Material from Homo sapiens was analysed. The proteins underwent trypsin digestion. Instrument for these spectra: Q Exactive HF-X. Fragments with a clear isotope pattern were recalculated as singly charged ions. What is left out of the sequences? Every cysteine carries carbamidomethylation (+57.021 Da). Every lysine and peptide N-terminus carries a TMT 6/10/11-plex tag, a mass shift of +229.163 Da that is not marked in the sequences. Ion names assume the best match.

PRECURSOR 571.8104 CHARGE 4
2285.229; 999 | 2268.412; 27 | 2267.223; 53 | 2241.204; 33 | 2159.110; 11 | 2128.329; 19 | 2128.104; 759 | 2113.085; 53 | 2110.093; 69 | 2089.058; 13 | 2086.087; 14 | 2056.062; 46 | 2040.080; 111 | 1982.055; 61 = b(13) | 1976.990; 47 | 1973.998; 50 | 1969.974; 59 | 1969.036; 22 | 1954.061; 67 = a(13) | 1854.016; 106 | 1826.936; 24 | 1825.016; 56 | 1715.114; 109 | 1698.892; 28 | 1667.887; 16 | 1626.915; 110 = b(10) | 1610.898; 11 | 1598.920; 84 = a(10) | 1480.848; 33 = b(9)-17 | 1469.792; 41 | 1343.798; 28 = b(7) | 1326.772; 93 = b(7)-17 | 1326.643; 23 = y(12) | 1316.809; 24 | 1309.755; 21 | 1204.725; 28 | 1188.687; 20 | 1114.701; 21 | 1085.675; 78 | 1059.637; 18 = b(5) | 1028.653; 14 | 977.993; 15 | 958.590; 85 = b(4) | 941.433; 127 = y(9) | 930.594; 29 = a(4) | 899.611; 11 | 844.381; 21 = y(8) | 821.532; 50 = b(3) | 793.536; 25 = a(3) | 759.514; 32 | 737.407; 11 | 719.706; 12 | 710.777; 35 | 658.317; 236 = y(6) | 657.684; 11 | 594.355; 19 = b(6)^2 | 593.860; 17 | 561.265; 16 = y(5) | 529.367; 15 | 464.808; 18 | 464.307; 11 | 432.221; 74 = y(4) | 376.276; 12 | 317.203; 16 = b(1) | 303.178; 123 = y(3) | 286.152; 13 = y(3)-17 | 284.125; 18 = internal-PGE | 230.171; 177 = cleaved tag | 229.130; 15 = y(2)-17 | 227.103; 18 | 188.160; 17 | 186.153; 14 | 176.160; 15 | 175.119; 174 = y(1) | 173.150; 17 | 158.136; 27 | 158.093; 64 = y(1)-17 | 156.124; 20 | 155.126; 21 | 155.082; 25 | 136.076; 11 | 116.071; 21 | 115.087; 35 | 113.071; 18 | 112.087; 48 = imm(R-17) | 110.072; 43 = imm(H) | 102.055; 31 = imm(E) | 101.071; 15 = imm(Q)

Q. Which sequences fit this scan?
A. SFKHTQRPGEPEEGAR (firm, 99%)

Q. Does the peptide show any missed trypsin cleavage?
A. 1, C-terminal to K3.

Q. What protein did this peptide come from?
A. Insulin receptor substrate 1 (IRS1, P35568), residues 770 to 785.